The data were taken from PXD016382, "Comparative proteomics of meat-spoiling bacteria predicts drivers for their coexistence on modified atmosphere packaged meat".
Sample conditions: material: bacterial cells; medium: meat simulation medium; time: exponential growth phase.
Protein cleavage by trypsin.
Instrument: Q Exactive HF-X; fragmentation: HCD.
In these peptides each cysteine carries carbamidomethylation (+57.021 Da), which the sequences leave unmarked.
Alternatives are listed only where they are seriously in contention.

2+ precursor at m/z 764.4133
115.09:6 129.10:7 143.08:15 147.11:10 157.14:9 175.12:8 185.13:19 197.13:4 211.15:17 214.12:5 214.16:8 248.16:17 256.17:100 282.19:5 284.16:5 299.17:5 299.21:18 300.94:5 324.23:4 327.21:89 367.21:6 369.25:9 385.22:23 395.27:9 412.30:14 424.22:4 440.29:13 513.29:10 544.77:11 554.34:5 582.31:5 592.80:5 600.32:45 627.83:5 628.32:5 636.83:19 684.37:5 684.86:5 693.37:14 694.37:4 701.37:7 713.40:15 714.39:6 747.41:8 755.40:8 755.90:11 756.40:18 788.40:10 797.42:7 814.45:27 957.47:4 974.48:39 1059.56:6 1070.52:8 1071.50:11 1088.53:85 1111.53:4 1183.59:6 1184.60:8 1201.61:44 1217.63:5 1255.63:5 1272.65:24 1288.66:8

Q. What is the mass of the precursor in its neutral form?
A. The expression (m/z − 1.00728) × 2 evaluates to 1526.812 Da.

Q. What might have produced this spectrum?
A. {"AALALNCTISQHTK": 0.99}

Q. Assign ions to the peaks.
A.
115.09,a2
129.10,y1-H2O
143.08,b2
147.11,y1
157.14,int. AL-CO
185.13,int. AL
248.16,y2
256.17,b3
299.17,int. ALN
299.21,a4
327.21,b4
367.21,y3-H2O
369.25,int. ALAL
385.22,y3
412.30,a5
440.29,b5
513.29,y4
544.77,y9 2+
554.34,b6
582.31,y5-H2O
592.80,y10-NH3 2+
600.32,y5
627.83,y11-H2O 2+
628.32,y11-NH3 2+
636.83,y11 2+
684.37,y12-H2O 2+
684.86,y12-NH3 2+
693.37,y12 2+
713.40,y6
755.40,precursor-H2O 2+
755.90,precursor-NH3 2+
756.40,precursor-NH3 2+ isotope
797.42,y7-NH3
814.45,y7
957.47,y8-NH3
974.48,y8
1070.52,y9-H2O
1071.50,y9-NH3
1088.53,y9
1184.60,y10-NH3
1201.61,y10
1255.63,y11-NH3
1272.65,y11

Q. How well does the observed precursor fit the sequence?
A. The deviation from the calculated m/z of 764.4010 is +16.0 ppm.

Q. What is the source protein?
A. Aspartyl/glutamyl-tRNA(Asn/Gln) amidotransferase subunit B (gatB, A0AAW9JTS0, Carnobacterium maltaromaticum), residues 62 to 75.